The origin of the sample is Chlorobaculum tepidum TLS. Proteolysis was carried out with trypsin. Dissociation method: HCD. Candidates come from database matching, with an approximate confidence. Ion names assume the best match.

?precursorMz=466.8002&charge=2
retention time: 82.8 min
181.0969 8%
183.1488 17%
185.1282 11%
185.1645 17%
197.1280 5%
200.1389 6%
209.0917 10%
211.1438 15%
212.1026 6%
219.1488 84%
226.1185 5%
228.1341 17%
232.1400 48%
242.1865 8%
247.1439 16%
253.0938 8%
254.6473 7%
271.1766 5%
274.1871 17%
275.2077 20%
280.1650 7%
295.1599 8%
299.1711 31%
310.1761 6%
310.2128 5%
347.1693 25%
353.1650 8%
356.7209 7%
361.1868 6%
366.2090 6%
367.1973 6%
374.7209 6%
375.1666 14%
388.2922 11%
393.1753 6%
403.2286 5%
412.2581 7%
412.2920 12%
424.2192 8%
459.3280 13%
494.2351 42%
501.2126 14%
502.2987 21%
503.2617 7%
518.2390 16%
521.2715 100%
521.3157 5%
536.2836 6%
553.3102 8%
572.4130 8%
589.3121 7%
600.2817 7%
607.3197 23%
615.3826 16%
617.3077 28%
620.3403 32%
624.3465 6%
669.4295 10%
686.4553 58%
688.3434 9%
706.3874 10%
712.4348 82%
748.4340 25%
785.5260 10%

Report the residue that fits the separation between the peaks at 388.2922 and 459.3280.
Gap: 71.0358 | Match: alanine (A) | Residue mass: 71.0371

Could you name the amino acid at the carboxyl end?
Lysine (K).

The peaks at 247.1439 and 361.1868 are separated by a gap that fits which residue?
Gap: 114.0429 | Match: asparagine (N) | Residue mass: 114.0429

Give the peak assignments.
275.2077,y2 +KK
388.2922,y3 +L
459.3280,y4 +A
572.4130,y5 +L
686.4553,y6 +N
785.5260,y7 +V
247.1439,b2 +FV
361.1868,b3 +N
669.4295,y6-NH3
219.1488,a2
299.1711,internal-NLA
412.2581,internal-NLAL

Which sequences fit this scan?
1. FVNLALKK | high
Looks chimeric with: KAM(+15.99)GNVAPLVEVR/3 at m/z 467.26, with b2 200.1389, y2 274.1871, y3 403.2286, y4 502.2987, b5 518.2390, y5 615.3826, b6 617.3077, b7 688.3434, y6 712.4348